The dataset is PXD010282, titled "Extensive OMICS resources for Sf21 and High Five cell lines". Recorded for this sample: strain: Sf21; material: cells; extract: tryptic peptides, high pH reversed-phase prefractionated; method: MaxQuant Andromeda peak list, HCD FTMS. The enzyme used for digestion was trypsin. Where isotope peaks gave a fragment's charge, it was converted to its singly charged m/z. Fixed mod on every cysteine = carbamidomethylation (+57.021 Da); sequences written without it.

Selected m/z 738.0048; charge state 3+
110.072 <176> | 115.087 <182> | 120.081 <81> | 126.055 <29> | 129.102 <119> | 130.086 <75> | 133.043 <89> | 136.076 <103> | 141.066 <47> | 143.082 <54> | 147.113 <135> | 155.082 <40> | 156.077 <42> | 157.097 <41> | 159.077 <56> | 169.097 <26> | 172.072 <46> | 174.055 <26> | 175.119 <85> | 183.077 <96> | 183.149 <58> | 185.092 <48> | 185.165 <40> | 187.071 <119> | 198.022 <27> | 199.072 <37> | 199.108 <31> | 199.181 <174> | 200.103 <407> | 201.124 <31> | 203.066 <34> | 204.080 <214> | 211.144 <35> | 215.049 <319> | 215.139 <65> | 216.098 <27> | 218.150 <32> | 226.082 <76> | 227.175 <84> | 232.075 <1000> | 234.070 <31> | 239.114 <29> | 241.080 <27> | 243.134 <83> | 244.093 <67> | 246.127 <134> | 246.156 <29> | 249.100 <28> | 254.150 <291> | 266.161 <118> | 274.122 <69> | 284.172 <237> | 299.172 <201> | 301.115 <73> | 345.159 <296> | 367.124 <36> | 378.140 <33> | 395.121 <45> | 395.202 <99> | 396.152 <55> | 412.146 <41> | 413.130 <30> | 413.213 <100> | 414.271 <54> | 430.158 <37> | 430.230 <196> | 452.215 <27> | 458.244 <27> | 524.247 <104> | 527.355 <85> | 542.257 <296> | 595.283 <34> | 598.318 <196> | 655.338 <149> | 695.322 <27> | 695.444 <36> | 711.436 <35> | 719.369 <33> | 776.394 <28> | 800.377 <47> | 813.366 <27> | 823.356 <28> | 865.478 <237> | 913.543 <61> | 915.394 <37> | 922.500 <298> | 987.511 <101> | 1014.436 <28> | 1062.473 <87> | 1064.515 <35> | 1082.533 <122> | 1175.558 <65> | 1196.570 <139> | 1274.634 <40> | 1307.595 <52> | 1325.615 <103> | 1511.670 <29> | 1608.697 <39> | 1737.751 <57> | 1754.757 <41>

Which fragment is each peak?
y1 +K = 147.113, y2 +H = 284.172, y3 +E = 413.213, y4 +E = 542.257, y5 +I = 655.338, y7 +PL = 865.478, y8 +G = 922.500, y9 +C = 1082.533, y10 +N = 1196.570, y11 +E = 1325.615, y13 +GE = 1511.670, y14++ +N = 813.366, y15 +E = 1754.757, b2 +AC = 232.075, b3 +I = 345.159, b4 +I = 458.244, y1-H2O = 129.102, y1-NH3 = 130.086, y2-H2O = 266.161, y3-H2O = 395.202, y4-H2O = 524.247, y9-H2O = 1064.515, y11-H2O = 1307.595, y14-NH3 = 1608.697, y15-NH3 = 1737.751, y18-NH3++ = 1062.473, a2 = 204.080, internal GP = 155.082, internal GE-CO = 159.077, internal NG = 172.072, internal PL-CO = 183.149, internal GE = 187.071, internal II-CO = 199.181, internal PL = 211.144, internal IE-CO = 215.139, internal EN-CO = 216.098, internal EN-H2O = 226.082, internal II = 227.175, internal IE = 243.134, internal EN = 244.093, internal CI-CO = 246.127, internal CI = 274.122, internal ENG = 301.115, internal EEH-H2O = 378.140, internal EEH = 396.152, internal ENGE = 430.158, internal PLIEEH = 719.369, H immonium = 110.072, C(cam) immonium = 133.043

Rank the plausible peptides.
ACIIENGEENCGPLIEEHK (confidence 0.99)

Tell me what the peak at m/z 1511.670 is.
The peak at m/z 1511.670 is assigned to y13, which represents the last 13 residues (GEENCGPLIEEHK), charge 1+.

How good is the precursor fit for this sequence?
The calculated m/z comes out at 738.0051, for an error of -0.5 ppm.